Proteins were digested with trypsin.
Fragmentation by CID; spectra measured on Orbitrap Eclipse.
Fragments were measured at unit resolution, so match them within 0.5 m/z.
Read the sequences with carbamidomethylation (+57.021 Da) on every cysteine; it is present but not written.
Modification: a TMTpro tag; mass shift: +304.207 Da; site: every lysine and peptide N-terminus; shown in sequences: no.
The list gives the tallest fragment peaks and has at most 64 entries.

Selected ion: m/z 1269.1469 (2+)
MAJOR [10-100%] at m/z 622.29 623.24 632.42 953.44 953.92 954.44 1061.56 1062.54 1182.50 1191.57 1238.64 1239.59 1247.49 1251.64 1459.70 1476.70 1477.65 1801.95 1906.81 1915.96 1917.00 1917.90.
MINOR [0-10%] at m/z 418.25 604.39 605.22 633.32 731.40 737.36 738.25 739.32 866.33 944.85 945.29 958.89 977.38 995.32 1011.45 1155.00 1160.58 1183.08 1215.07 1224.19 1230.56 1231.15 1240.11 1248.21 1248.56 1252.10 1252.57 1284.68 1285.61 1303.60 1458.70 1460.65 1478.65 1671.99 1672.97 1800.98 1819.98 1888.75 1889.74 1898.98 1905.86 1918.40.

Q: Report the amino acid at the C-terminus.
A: Arginine, R.

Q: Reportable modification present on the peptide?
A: Negative.

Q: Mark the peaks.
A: 622.29 y(5), 737.36 y(6), 866.33 y(7), 995.32 y(8), 1476.70 y(12), 1905.86 y(16), 953.92 y(16)(2+), 418.25 b(1), 632.42 b(3), 731.40 b(4), 1061.56 b(7), 1160.58 b(8), 1671.99 b(12), 1800.98 b(13), 1915.96 b(14), 605.22 y(5)-NH3, 977.38 y(8)-H2O, 1247.49 y(10)-NH3, 1458.70 y(12)-H2O, 1459.70 y(12)-NH3, 1898.98 b(14)-NH3, 604.39 a(3), 623.24 y(5) isotope, 633.32 b(3) isotope, 1062.54 b(7) isotope, 1460.65 y(12)-NH3 isotope

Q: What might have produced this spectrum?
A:
1. LVDVSQDVIIREEDCGTER (99%)

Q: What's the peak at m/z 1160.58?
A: m/z 1160.58: b(8), the first 8 residues (LVDVSQDV), charge 1+.